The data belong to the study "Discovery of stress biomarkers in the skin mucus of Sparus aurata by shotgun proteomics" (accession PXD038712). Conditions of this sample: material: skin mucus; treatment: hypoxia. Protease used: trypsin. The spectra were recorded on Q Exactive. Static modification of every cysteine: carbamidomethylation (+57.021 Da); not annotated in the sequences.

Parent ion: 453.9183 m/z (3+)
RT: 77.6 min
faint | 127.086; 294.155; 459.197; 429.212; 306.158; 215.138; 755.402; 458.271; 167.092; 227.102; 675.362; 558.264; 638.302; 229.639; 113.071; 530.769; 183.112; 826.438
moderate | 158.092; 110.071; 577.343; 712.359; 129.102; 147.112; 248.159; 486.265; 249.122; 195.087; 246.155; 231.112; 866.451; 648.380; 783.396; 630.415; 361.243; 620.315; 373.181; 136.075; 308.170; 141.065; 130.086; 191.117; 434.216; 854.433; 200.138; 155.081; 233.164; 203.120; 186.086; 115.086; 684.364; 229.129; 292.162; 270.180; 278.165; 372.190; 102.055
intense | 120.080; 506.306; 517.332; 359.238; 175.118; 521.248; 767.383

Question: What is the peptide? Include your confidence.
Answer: {"TDRLPEAAFLAR": "99%"}

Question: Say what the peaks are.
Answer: immonium E (102.055); immonium F (120.080); y1-NH3 (158.092); y1 (175.118); int. PE (227.102); y2-NH3 (229.129); y2 (246.155); b5 2+ (292.162); y3 (359.238); b3 (373.181); a4 (458.271); b4 (486.265); y4 (506.306); y5 (577.343); y6 (648.380); a6 (684.364); b6 (712.359); a7 (755.402); b7 (783.396); a8 (826.438); b8 (854.433)
Another precursor seems to contribute: NALGHVFVSQMR, charge 3, m/z 453.57; its peaks: b2 (186.086); y2 (306.158); y3 (434.216); y4 (521.248); y5 (620.315); y6 (767.383); y7 (866.451)